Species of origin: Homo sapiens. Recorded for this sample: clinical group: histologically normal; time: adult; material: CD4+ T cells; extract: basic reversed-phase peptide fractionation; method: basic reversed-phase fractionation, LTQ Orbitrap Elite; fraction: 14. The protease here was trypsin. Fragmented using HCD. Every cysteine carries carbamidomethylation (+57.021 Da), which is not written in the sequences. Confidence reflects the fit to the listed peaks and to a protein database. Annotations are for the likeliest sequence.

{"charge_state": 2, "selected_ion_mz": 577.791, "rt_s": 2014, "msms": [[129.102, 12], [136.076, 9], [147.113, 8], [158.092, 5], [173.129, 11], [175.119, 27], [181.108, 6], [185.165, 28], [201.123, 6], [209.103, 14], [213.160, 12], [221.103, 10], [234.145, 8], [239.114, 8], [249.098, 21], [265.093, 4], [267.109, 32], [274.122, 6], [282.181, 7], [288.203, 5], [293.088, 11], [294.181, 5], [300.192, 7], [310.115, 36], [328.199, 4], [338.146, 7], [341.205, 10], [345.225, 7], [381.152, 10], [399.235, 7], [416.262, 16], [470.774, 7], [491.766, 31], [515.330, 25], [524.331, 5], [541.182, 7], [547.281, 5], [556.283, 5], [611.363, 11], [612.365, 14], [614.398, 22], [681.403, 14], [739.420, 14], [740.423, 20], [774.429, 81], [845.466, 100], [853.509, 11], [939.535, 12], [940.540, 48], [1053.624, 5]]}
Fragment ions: 175.12 y1, 288.20 y2, 345.23 y3, 416.26 y4, 515.33 y5, 614.40 y6, 774.43 y7, 845.47 y8, 491.77 y9(2+), 310.12 b2, 381.15 b3, 541.18 b4, 158.09 y1-NH3, 328.20 y3-NH3, 399.24 y4-NH3, 181.11 int(HA-CO), 209.10 int(HA)
Proposed sequence: (carb)-EHACVVAGLR
Assignment confidence: 0.99
Chemical formula: C47H79N17O15S | Share of listed intensity explained: 50% | Protein match: Prostamide/prostaglandin F synthase (PRXL2B, Q8TBF2) | Position in protein: 31-40 | Organism: Homo sapiens | Measured neutral mass: 1153.567 Da | Residues the ladder does not order: none